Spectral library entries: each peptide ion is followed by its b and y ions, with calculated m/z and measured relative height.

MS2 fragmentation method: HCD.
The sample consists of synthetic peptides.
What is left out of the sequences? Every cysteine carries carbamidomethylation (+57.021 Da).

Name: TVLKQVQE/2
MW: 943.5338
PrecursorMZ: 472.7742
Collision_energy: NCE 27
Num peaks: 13
148.060 19 y1
201.123 56 b2
276.119 9 y2
314.207 3 b3
372.716 2 y6++
399.248 3 b7++
503.246 5 y4
570.361 8 b5
631.341 19 y5
669.429 22 b6
744.425 100 y6
797.488 10 b7
843.493 2 y7

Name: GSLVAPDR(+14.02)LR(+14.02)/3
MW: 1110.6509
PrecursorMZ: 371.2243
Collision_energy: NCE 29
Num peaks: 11
145.061 5 b2
189.135 7 y1
236.671 17 y3++
258.145 2 b3
294.185 1 y4++
302.219 2 y2
342.711 21 y5++
378.230 68 y6++
427.764 100 y7++
484.306 31 y8++
684.415 3 y5

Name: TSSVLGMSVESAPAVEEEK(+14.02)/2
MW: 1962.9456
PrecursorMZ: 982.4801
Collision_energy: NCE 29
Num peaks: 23
189.087 4 b2
276.119 7 b3
290.171 8 y2
375.187 22 b4
419.214 9 y3
488.271 13 b5
548.256 17 y4
647.325 8 y5
676.333 7 b7
718.362 2 y6
763.365 5 b8
815.415 95 y7
862.434 2 b9
886.452 40 y8
973.484 72 y9
1078.509 2 b11
1102.526 97 y10
1149.546 2 b12
1201.595 47 y11
1288.627 100 y12
1419.667 26 y13
1476.689 81 y14
1589.773 18 y15

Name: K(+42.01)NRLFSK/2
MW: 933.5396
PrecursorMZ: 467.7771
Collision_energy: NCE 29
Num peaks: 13
147.113 100 y1
234.145 50 y2
277.674 3 b4++
285.156 5 b2
351.208 3 b5++
381.213 15 y3
394.724 10 b6++
441.257 20 b3
494.297 3 y4
554.341 35 b4
701.409 76 b5
764.441 27 y6
788.441 67 b6

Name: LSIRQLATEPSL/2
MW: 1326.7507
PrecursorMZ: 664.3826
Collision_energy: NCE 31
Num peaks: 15
132.102 1 y1
201.123 2 b2
219.134 16 y2
316.187 81 y3
442.272 1 b8++
445.229 2 y4
470.309 2 b4
555.319 1 b10++
598.367 3 b5
711.451 8 b6
782.488 16 b7
883.536 15 b8
1012.579 100 b9
1014.558 2 y9
1196.663 1 b11

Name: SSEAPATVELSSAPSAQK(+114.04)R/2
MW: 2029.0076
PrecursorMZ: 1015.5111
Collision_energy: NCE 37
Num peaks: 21
175.071 10 b2
175.119 16 y1
304.114 20 b3
375.151 15 b4
417.257 6 y2
472.204 5 b5
543.241 3 b6
545.315 5 y3
616.353 7 y4
644.289 2 b7
703.385 4 y5
743.357 3 b8
800.437 97 y6
871.474 33 y7
958.506 50 y8
1045.538 100 y9
1158.623 61 y10
1287.665 87 y11
1386.734 39 y12
1487.781 23 y13
1655.871 33 y15

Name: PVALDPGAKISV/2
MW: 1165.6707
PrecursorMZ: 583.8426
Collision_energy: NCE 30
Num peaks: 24
118.086 2 y1
197.128 68 b2
205.118 14 y2
268.166 65 b3
318.202 4 y3
336.208 3 y7++
381.250 17 b4
393.721 1 y8++
425.245 3 b9++
446.297 9 y4
481.787 14 b10++
496.277 62 b5
517.334 2 y5
525.303 7 b11++
574.356 3 y6
650.351 2 b7
671.409 100 y7
721.388 15 b8
786.436 18 y8
849.483 7 b9
899.520 8 y9
962.567 4 b10
970.557 32 y10
1069.625 5 y11

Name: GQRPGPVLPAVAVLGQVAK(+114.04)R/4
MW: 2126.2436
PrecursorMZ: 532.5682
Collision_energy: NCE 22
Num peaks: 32
175.119 2 y1
186.087 1 b2
294.185 1 y4++
297.161 1 b6++
346.696 10 b7++
386.725 2 y6++
403.238 57 b8++
417.257 3 y2
441.602 56 y12+++
443.267 2 y7++
451.764 3 b9++
479.296 6 y13+++
487.283 4 b10++
488.294 8 y3
492.801 3 y8++
496.263 1 b5
528.320 6 y9++
536.817 3 b11++
572.335 3 b12++
577.854 4 y10++
587.362 3 y4
613.372 4 y11++
621.870 2 b13++
648.062 2 y18+++
661.899 100 y12++
692.384 19 b7
715.421 2 y5
718.441 6 y13++
770.952 2 b16++
772.442 6 y6
805.468 32 b8
885.526 3 y7